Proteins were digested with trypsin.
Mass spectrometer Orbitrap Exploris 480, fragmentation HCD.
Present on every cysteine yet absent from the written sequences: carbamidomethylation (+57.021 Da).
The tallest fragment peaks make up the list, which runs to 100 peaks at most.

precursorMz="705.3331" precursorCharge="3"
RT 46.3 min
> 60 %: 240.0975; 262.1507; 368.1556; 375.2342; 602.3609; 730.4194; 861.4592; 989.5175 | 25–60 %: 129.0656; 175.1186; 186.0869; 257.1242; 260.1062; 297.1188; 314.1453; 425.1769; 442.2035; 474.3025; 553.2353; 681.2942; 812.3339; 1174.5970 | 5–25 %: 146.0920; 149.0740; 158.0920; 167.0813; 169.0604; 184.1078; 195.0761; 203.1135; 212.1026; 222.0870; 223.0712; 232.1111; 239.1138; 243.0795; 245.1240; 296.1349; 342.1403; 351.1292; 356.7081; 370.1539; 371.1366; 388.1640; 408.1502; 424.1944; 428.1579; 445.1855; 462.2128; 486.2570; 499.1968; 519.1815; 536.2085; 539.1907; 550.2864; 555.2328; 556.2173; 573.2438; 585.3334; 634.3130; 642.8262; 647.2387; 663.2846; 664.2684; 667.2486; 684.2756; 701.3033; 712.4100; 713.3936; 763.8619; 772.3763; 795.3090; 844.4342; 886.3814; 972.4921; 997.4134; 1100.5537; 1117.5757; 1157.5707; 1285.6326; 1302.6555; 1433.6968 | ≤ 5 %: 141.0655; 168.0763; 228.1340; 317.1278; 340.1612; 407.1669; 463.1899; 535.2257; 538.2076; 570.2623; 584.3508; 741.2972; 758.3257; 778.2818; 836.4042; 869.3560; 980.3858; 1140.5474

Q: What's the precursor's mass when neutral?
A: Result 2112.977 Da; calc: (m/z − 1.00728) × 3.

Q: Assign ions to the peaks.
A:
158.0920	y1-NH3+
175.1186	y1+
186.0869	internal-QG
212.1026	a2+
222.0870	b2-H2O+
223.0712	b2-NH3+
228.1340	internal-QV
232.1111	internal-QM-CO
240.0975	b2+
245.1240	y2-NH3+
257.1242	internal-QQ
260.1062	internal-QM
262.1507	y2+
314.1453	internal-QQG
317.1278	internal-MQG
340.1612	a3+
351.1292	b3-NH3+
356.7081	y6-H2O++
368.1556	b3+
375.2342	y3+
388.1640	internal-QQM
407.1669	b4-H2O+
408.1502	b4-NH3+
425.1769	b4+
442.2035	internal-QQGQ
445.1855	internal-GQQM
474.3025	y4+
486.2570	y8-H2O++
535.2257	b5-H2O+
536.2085	b5-NH3+
550.2864	y9-H2O++
553.2353	b5+
584.3508	y5-H2O+
585.3334	y5-NH3+
602.3609	y5+
642.8262	y11-H2O++
663.2846	b6-H2O+
664.2684	b6-NH3+
681.2942	b6+
712.4100	y6-H2O+
713.3936	y6-NH3+
730.4194	y6+
772.3763	y13-H2O++
795.3090	b7-NH3+
812.3339	b7+
836.4042	y14-H2O++
844.4342	y7-NH3+
861.4592	y7+
972.4921	y8-NH3+
980.3858	b9-NH3+
989.5175	y8+
997.4134	b9+
1100.5537	y9-NH3+
1117.5757	y9+
1157.5707	y10-NH3+
1174.5970	y10+
1285.6326	y11-NH3+
1302.6555	y11+
1433.6968	y12+

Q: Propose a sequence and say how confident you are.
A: [Gln->pyro-Glu]-QQQGQQMQGQQMQQVISR (confidence 0.99)

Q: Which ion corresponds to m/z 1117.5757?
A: You are looking at y9+ at m/z 1117.5757, which corresponds to the last 9 residues (QQMQQVISR), charge 1+.

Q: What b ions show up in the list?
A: b2, b3, b4, b5, b6, b7 and b9.